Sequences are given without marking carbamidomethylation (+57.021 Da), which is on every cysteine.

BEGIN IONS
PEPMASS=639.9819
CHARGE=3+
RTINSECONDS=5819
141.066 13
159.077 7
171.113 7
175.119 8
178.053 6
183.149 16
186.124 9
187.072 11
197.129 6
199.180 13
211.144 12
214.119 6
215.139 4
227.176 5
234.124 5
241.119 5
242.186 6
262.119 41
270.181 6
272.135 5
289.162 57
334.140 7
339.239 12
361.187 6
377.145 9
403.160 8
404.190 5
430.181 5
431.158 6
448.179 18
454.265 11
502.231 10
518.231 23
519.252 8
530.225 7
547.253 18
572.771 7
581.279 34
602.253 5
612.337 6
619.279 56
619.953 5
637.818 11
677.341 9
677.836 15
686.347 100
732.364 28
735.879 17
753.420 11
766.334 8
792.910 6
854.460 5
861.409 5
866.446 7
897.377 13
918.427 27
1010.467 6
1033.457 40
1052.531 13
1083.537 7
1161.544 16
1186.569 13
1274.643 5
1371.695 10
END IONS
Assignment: ADFNVPLKDGEITNDNR
Confidence in the match: 99%
Modified residues: none
Molecular formula: C81H128N24O30
Mass error: +0.5 ppm
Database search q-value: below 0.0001
Neutral mass: 1916.924 Da
Explained peaks: y1 = 175.119, y2 = 289.162, y3 = 404.190, y4 = 518.231, y5 = 619.279, y6 = 732.364, y7 = 861.409, y8 = 918.427, y9 = 1033.457, y10 = 1161.544, y10^2+ = 581.279, y11 = 1274.643, y11^2+ = 637.818, y12 = 1371.695, y12^2+ = 686.347, y13^2+ = 735.879, y14^2+ = 792.910, y15^2+ = 866.446, b2 = 187.072, b3 = 334.140, b4 = 448.179, b5 = 547.253, b11 = 1186.569, y2-17 = 272.135, y5-17 = 602.253, y10-17^2+ = 572.771, y12-18^2+ = 677.341, y12-17^2+ = 677.836, b4-17 = 431.158, b5-17 = 530.225, a2 = 159.077, int(PL-28) = 183.149, int(NV-28) = 186.124, int(VP) = 197.129, int(PL) = 211.144, int(NV) = 214.119, int(IT) = 215.139, int(FN-28) = 234.124, int(LK) = 242.186, int(FN) = 262.119, int(PLK) = 339.239, int(FNV) = 361.187, int(DFN) = 377.145, int(PLKD) = 454.265

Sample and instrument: The specimen is from Staphylococcus aureus. Sample conditions: material: cytoplasmic proteins; method: label-free nanoLC-MS/MS. Digestion enzyme: trypsin.